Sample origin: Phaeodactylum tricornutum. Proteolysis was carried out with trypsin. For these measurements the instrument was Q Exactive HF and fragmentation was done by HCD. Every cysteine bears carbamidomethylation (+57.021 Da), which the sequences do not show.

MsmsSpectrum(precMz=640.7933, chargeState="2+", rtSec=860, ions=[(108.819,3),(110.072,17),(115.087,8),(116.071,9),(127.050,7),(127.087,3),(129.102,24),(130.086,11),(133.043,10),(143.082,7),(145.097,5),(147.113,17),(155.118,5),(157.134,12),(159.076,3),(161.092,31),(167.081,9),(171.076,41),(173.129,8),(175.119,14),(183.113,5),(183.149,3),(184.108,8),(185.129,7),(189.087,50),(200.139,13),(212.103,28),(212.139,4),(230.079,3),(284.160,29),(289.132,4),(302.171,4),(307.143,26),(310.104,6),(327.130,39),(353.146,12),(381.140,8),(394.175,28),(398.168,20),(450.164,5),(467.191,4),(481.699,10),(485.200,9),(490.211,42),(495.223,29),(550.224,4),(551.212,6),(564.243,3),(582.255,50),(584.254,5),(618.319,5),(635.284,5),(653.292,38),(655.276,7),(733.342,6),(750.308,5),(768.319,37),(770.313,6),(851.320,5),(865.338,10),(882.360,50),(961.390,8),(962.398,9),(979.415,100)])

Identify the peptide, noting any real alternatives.
TSLPNDASTSCK [99%]

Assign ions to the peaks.
147.113 = y1 | 307.143 = y2 | 394.175 = y3 | 495.223 = y4 | 582.255 = y5 | 653.292 = y6 | 768.319 = y7 | 882.360 = y8 | 979.415 = y9 | 490.211 = y9 2+ | 189.087 = b2 | 302.171 = b3 | 129.102 = y1-H2O | 130.086 = y1-NH3 | 289.132 = y2-H2O | 564.243 = y5-H2O | 635.284 = y6-H2O | 750.308 = y7-H2O | 865.338 = y8-NH3 | 481.699 = y9-NH3 2+ | 171.076 = b2-H2O | 284.160 = b3-H2O | 161.092 = a2 | 159.076 = int. AS | 184.108 = int. PN-CO | 212.103 = int. PN | 230.079 = int. ND | 327.130 = int. PND | 398.168 = int. PNDA | 485.200 = int. PNDAS | 133.043 = imm. C(cam)